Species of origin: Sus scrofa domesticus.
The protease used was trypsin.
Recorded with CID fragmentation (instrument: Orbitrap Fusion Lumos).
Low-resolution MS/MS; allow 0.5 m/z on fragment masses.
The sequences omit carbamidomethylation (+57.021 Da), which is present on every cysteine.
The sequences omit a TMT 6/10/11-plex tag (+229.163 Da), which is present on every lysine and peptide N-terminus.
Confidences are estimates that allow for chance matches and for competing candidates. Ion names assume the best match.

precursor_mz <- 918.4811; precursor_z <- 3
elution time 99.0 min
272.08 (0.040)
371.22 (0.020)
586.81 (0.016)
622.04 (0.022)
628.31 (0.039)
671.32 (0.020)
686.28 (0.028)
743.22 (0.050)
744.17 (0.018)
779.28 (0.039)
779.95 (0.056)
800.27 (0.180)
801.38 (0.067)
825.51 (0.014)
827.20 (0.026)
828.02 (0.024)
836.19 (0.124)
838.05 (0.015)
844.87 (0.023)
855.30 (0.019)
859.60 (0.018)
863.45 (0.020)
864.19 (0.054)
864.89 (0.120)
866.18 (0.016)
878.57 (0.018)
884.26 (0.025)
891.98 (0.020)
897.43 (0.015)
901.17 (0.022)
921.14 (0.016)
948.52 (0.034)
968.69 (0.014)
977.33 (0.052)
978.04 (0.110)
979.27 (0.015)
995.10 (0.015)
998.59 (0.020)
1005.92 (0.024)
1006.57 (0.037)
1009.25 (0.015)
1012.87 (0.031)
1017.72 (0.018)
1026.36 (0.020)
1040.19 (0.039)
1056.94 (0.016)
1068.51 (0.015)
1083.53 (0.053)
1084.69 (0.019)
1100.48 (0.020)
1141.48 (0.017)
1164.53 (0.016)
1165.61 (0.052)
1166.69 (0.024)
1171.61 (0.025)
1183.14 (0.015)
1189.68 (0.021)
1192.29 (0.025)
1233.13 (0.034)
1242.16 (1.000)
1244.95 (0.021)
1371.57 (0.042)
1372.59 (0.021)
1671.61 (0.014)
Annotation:
- 272.08: y2
- 371.22: y3
- 628.31: y5
- 686.28: b12(2+)
- 743.22: y6
- 744.17: y6 isotope
- 779.28: b13(2+)
- 800.27: y7
- 801.38: y7 isotope
- 836.19: b14(2+)
- 864.89: b15(2+)
- 891.98: y16(2+)
- 948.52: y17(2+)
- 1005.92: b18(2+)
- 1083.53: y10
- 1084.69: y10 isotope
- 1100.48: b9
- 1171.61: b10
- 1192.29: b21(2+)
- 1371.57: b12
- 1372.59: b12 isotope
What it could be: {"LGGDSAQLEAAEWLGLLGDEQVPR": 0.99}
Elemental formula: C118[13C]4H194N31[15N]O40
Calculated monoisotopic mass: 2752.4235 Da
Precursor mass error: -0.7 ppm
Backbone bonds with an ion: 13 of 23
Observed mass: 2752.421 Da
Residues the ladder does not order: L1-Q7, A11-E12, E20-Q21, P23-R24